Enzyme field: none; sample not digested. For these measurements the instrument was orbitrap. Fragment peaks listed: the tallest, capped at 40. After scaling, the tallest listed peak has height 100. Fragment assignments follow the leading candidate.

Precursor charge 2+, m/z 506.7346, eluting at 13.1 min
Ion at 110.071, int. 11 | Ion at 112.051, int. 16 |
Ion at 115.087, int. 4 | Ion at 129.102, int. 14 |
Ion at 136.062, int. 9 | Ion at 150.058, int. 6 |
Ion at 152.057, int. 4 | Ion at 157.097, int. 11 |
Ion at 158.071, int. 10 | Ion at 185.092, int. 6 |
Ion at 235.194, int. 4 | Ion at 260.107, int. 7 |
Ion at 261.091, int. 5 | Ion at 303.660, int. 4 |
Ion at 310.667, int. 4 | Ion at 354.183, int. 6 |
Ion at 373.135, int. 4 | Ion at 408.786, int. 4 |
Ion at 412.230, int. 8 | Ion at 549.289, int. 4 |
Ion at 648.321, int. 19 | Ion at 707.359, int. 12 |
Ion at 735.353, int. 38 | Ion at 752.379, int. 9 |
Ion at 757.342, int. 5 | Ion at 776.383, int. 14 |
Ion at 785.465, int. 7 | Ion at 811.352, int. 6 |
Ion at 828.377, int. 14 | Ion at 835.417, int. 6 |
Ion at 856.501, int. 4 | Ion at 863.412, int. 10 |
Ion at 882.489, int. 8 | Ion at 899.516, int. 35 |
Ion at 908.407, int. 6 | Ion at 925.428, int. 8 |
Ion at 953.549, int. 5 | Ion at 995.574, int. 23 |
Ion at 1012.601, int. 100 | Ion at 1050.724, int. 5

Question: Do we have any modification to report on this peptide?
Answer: Negative.

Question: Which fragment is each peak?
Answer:
y1	150.058
y6	757.342
y7	828.377
y8	925.428
b2	185.092
b4	412.230
b5	549.289
b6^2	303.660
b7	735.353
b8	863.412
y2-18	260.107
y2-17	261.091
y7-17	811.352
y8-17	908.407
a2	157.097
a7	707.359
a8	835.417
int. PARHGE	648.321
immonium H	110.071

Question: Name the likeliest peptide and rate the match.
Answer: SPARHGEQM [99%]

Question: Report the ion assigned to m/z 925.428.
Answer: Ion y8 is the peak at m/z 925.428: the last 8 residues (PARHGEQM), charge 1+.

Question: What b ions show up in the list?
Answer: b2, b4, b5, b6, b7 and b8.

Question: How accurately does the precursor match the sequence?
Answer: m/z calculated: 506.7351. Resulting error: -1.0 ppm.

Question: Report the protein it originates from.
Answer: Sterile alpha motif domain-containing protein 3 (SAMD3, Q8N6K7), residues 98 to 106.